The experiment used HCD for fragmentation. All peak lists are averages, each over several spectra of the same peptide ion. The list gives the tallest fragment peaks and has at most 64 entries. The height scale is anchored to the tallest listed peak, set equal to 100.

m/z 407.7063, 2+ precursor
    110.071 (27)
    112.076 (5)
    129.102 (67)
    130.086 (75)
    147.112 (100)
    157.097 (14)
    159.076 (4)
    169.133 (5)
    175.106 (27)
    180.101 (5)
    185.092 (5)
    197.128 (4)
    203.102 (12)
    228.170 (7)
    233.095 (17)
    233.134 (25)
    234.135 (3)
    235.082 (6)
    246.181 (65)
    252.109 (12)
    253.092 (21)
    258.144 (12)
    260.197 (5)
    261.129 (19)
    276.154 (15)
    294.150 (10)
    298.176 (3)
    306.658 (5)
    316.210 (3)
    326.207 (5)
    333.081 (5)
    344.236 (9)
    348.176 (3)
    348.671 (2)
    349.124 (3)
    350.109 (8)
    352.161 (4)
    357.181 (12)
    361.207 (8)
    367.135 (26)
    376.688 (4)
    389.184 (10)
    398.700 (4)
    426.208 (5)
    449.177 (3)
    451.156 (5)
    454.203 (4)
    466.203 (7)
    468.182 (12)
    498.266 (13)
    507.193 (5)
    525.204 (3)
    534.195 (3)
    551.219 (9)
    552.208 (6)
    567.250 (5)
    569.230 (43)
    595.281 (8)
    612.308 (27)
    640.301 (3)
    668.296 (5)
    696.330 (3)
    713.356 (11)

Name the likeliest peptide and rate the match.
TTNHDVK - high, 99%

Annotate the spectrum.
mz,ion
147.112,y1
246.181,y2
361.207,y3
498.266,y4
612.308,y5
306.658,y5++
713.356,y6
357.181,y6++
203.102,b2
454.203,b4
569.230,b5
668.296,b6
129.102,y1-H2O
130.086,y1-NH3
228.170,y2-H2O
595.281,y5-NH3
696.330,y6-NH3
348.176,y6-H2O++
348.671,y6-NH3++
185.092,b2-H2O
551.219,b5-H2O
552.208,b5-NH3
175.106,a2
426.208,a4
640.301,a6
398.700,p-H2O++
252.109,NH internal
253.092,HD internal
352.161,HDV internal
367.135,NHD internal
466.203,NHDV internal
468.182,TNHD internal
110.071,immonium H

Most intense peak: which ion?
The ion y1 gives the peak at m/z 147.112; it corresponds to the last residue (K), charge 1+.

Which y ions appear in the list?
y1, y2, y3, y4, y5 and y6.